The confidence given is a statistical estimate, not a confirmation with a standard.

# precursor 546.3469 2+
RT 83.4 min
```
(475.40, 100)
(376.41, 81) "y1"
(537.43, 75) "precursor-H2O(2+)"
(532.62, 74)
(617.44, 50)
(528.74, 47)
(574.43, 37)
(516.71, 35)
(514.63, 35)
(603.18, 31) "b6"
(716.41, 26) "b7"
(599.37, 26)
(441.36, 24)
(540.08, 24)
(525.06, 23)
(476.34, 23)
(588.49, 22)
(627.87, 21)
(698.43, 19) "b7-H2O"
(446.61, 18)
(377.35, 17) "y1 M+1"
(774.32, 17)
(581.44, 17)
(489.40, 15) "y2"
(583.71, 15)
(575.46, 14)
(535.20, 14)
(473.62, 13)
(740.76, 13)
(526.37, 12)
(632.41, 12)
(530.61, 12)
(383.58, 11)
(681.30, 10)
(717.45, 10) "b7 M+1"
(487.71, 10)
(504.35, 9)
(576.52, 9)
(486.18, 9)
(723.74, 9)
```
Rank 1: TVTTLSIK[TMT6plex]
Probability correct: 0.90
Modified residues: a TMT 6/10/11-plex tag on K8; Precursor error: -0.7 ppm; Cleavages seen: 2 of 7; Protein match: Titin (Ttn, A2ASS6); Location: 27237-27244; Protein's organism: Mus musculus; Order taken from the database: T1-S6

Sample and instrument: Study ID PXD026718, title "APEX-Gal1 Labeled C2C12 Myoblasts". Source species: Mus musculus. The study looks for cell-surface interaction partners of the glycan binding protein galectin-1 in mouse myoblasts, since these interactions influence myogenic differentiation. A proximity labeling (APEX) galectin-1 construct biotinylated nearby proteins, which were enriched on streptavidin and quantified by TMT-multiplexed LC-MS/MS. Conditions of this sample: strain: C2C12; material: myoblast cells; treatment: APEX-galectin-1 proximity labeling; extract: streptavidin enrichment of biotinylated proteins. The peptides come from proteins digested with trypsin. Acquisition: CID on Orbitrap Fusion. Expect fragment mass errors of up to 0.5 m/z.